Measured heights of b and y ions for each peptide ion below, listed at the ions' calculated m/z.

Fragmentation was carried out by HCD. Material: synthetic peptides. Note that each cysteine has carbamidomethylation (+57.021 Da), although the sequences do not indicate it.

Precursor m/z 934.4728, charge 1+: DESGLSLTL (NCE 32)
mz=233.150 | intensity=71 | id=y2
mz=245.077 | intensity=100 | id=b2
mz=332.109 | intensity=48 | id=b3
mz=389.130 | intensity=86 | id=b4
mz=502.214 | intensity=78 | id=b5
mz=589.246 | intensity=69 | id=b6
mz=803.378 | intensity=23 | id=b8

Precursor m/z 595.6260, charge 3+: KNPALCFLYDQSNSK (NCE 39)
mz=147.113 | intensity=36 | id=y1
mz=234.145 | intensity=44 | id=y2
mz=243.145 | intensity=19 | id=b2
mz=262.663 | intensity=6 | id=b5++
mz=340.198 | intensity=5 | id=b3
mz=342.679 | intensity=6 | id=b6++
mz=348.188 | intensity=45 | id=y3
mz=411.235 | intensity=43 | id=b4
mz=416.213 | intensity=4 | id=b7++
mz=421.188 | intensity=15 | id=y7++
mz=435.220 | intensity=73 | id=y4
mz=524.319 | intensity=65 | id=b5
mz=563.278 | intensity=46 | id=y5
mz=678.305 | intensity=83 | id=y6
mz=684.350 | intensity=63 | id=b6
mz=776.367 | intensity=5 | id=b13++
mz=831.418 | intensity=48 | id=b7
mz=841.369 | intensity=100 | id=y7
mz=944.502 | intensity=9 | id=b8
mz=954.453 | intensity=20 | id=y8
mz=1101.521 | intensity=5 | id=y9

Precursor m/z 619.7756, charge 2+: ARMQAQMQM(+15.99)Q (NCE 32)
mz=147.076 | intensity=69 | id=y1
mz=228.146 | intensity=10 | id=b2
mz=294.112 | intensity=82 | id=y2
mz=343.674 | intensity=11 | id=b6++
mz=359.186 | intensity=7 | id=b3
mz=409.194 | intensity=8 | id=b7++
mz=422.170 | intensity=8 | id=y3
mz=473.223 | intensity=5 | id=b8++
mz=487.245 | intensity=32 | id=b4
mz=553.211 | intensity=6 | id=y4
mz=558.282 | intensity=39 | id=b5
mz=686.340 | intensity=100 | id=b6
mz=817.381 | intensity=62 | id=b7
mz=945.439 | intensity=96 | id=b8
mz=1092.475 | intensity=11 | id=b9

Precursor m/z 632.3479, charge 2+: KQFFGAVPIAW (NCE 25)
mz=205.097 | intensity=54 | id=y1
mz=276.134 | intensity=62 | id=y2
mz=389.218 | intensity=1 | id=y3
mz=389.716 | intensity=4 | id=b7++
mz=404.229 | intensity=2 | id=b3
mz=438.242 | intensity=26 | id=b8++
mz=486.271 | intensity=62 | id=y4
mz=494.784 | intensity=6 | id=b9++
mz=530.303 | intensity=7 | id=b10++
mz=551.298 | intensity=3 | id=b4
mz=585.340 | intensity=5 | id=y5
mz=608.319 | intensity=1 | id=b5
mz=679.356 | intensity=10 | id=b6
mz=713.398 | intensity=1 | id=y7
mz=778.425 | intensity=100 | id=b7
mz=860.466 | intensity=1 | id=y8
mz=875.477 | intensity=3 | id=b8
mz=988.561 | intensity=66 | id=b9
mz=1059.599 | intensity=70 | id=b10

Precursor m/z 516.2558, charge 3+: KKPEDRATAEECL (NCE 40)
mz=129.102 | intensity=100 | id=b2++
mz=132.102 | intensity=53 | id=y1
mz=257.197 | intensity=32 | id=b2
mz=292.133 | intensity=27 | id=y2
mz=354.250 | intensity=1 | id=b3
mz=377.714 | intensity=1 | id=b6++
mz=463.756 | intensity=3 | id=b8++
mz=483.293 | intensity=1 | id=b4
mz=499.275 | intensity=11 | id=b9++
mz=563.796 | intensity=24 | id=b10++
mz=598.320 | intensity=1 | id=b5
mz=628.318 | intensity=18 | id=b11++
mz=708.333 | intensity=3 | id=b12++
mz=997.543 | intensity=1 | id=b9
mz=1064.468 | intensity=1 | id=y9
mz=1126.585 | intensity=2 | id=b10
mz=1255.628 | intensity=1 | id=b11

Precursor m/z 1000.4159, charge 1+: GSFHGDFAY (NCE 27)
mz=253.118 | intensity=1 | id=y2
mz=429.188 | intensity=59 | id=b4
mz=486.210 | intensity=29 | id=b5
mz=572.235 | intensity=1 | id=y5
mz=601.237 | intensity=75 | id=b6
mz=709.294 | intensity=50 | id=y6
mz=748.305 | intensity=83 | id=b7
mz=819.342 | intensity=100 | id=b8
mz=856.362 | intensity=11 | id=y7
mz=943.394 | intensity=3 | id=y8

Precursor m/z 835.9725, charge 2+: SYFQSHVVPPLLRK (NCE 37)
mz=147.113 | intensity=19 | id=y1
mz=251.103 | intensity=21 | id=b2
mz=723.488 | intensity=100 | id=y6
mz=750.321 | intensity=16 | id=b6
mz=822.556 | intensity=54 | id=y7
mz=849.389 | intensity=15 | id=b7
mz=921.624 | intensity=19 | id=y8
mz=1058.683 | intensity=15 | id=y9
mz=1145.715 | intensity=10 | id=y10

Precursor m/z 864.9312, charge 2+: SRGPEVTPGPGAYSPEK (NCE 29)
mz=147.113 | intensity=17 | id=y1
mz=244.140 | intensity=10 | id=b2
mz=276.155 | intensity=6 | id=y2
mz=373.208 | intensity=100 | id=y3
mz=460.240 | intensity=41 | id=y4
mz=518.265 | intensity=8 | id=b11++
mz=527.257 | intensity=18 | id=b5
mz=553.783 | intensity=15 | id=b12++
mz=623.304 | intensity=14 | id=y5
mz=626.326 | intensity=23 | id=b6
mz=635.315 | intensity=4 | id=b13++
mz=678.831 | intensity=9 | id=b14++
mz=694.341 | intensity=5 | id=y6
mz=727.373 | intensity=61 | id=b7
mz=791.878 | intensity=10 | id=b16++
mz=824.426 | intensity=3 | id=b8
mz=848.415 | intensity=13 | id=y8
mz=881.448 | intensity=20 | id=b9
mz=905.436 | intensity=7 | id=y9
mz=1002.489 | intensity=56 | id=y10
mz=1103.537 | intensity=19 | id=y11
mz=1106.559 | intensity=22 | id=b12
mz=1202.605 | intensity=7 | id=y12
mz=1269.622 | intensity=35 | id=b13
mz=1356.654 | intensity=84 | id=b14
mz=1428.701 | intensity=3 | id=y14
mz=1485.722 | intensity=12 | id=y15
mz=1582.750 | intensity=14 | id=b16

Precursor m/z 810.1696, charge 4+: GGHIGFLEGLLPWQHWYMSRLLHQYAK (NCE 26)
mz=147.113 | intensity=5 | id=y1
mz=218.150 | intensity=4 | id=y2
mz=252.109 | intensity=31 | id=b3
mz=285.145 | intensity=7 | id=b6++
mz=365.193 | intensity=21 | id=b4
mz=422.215 | intensity=7 | id=b5
mz=434.719 | intensity=5 | id=b9++
mz=491.261 | intensity=16 | id=b10++
mz=509.272 | intensity=3 | id=y4
mz=547.803 | intensity=16 | id=b11++
mz=569.283 | intensity=9 | id=b6
mz=578.296 | intensity=4 | id=y13+++
mz=623.840 | intensity=3 | id=y10++
mz=646.331 | intensity=4 | id=y5
mz=682.367 | intensity=10 | id=b7
mz=705.372 | intensity=4 | id=y11++
mz=715.360 | intensity=81 | id=y16+++
mz=753.054 | intensity=11 | id=y17+++
mz=753.399 | intensity=23 | id=b14++
mz=789.393 | intensity=5 | id=b20+++
mz=798.411 | intensity=11 | id=y12++
mz=809.756 | intensity=18 | id=y19+++
mz=811.410 | intensity=69 | id=b8
mz=866.941 | intensity=11 | id=y13++
mz=868.431 | intensity=18 | id=b9
mz=890.465 | intensity=4 | id=y21+++
mz=930.970 | intensity=7 | id=y14++
mz=939.488 | intensity=7 | id=y22+++
mz=958.495 | intensity=22 | id=y23+++
mz=981.515 | intensity=37 | id=b10
mz=996.190 | intensity=8 | id=y24+++
mz=1007.510 | intensity=5 | id=b25+++
mz=1024.010 | intensity=5 | id=y15++
mz=1072.536 | intensity=100 | id=y16++
mz=1094.599 | intensity=28 | id=b11
mz=1129.078 | intensity=9 | id=y17++